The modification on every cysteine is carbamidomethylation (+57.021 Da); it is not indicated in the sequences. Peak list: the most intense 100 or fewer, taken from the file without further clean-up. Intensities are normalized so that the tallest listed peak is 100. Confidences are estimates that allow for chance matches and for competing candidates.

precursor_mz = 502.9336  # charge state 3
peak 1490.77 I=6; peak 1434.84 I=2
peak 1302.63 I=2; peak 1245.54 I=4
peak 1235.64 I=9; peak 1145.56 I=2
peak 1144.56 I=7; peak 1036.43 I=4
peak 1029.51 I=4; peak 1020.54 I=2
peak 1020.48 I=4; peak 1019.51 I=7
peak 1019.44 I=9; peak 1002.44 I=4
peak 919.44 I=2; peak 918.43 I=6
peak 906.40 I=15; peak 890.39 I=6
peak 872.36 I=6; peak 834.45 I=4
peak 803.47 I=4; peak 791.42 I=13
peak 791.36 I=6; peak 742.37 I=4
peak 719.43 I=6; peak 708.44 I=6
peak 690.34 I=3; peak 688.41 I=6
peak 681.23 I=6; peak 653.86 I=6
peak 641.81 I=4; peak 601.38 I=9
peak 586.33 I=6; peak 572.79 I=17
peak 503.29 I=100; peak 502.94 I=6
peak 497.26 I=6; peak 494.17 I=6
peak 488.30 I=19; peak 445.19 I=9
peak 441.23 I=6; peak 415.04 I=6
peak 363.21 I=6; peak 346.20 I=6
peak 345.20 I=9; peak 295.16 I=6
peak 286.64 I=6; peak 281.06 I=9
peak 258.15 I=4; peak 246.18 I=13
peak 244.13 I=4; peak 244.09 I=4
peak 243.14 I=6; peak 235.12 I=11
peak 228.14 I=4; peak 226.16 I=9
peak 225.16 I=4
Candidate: KPHPEDDSLLEVK
Assignment confidence: confident
Modifications: none
Molecular formula: C66H107N17O23
Monoisotopic mass: 1505.7726 Da
Explained intensity: 34%
Bond coverage: 7 of 12
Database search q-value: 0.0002
Precursor neutral mass: 1505.779 Da
Assignments: y4 = 488.30 | y10^2+ = 572.79 | b8 = 906.40 | y2 = 246.18 | int PH = 235.12 | y5 = 601.38 | b2 = 226.16 | b3-H2O = 345.20 | b8-NH3^2+ = 445.19 | y10 = 1144.56 | b5-NH3^2+ = 286.64 | b5^2+ = 295.16 | b3 = 363.21 | precursor-NH3^3+ = 497.26 | y6 = 688.41 | b9-NH3 = 1002.44 | y9-H2O = 1029.51 | y10 iso1 = 1145.56

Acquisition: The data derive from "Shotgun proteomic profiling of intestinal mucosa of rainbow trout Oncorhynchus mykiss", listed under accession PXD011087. The origin of the sample is Oncorhynchus mykiss. The sample: material: posterior intestinal mucosa; treatment: mock exposure (sterile tryptic soya broth); time: 3 days post exposure; extract: FASP tryptic digest. Digested with trypsin. Mass spectrometer: TripleTOF 5600.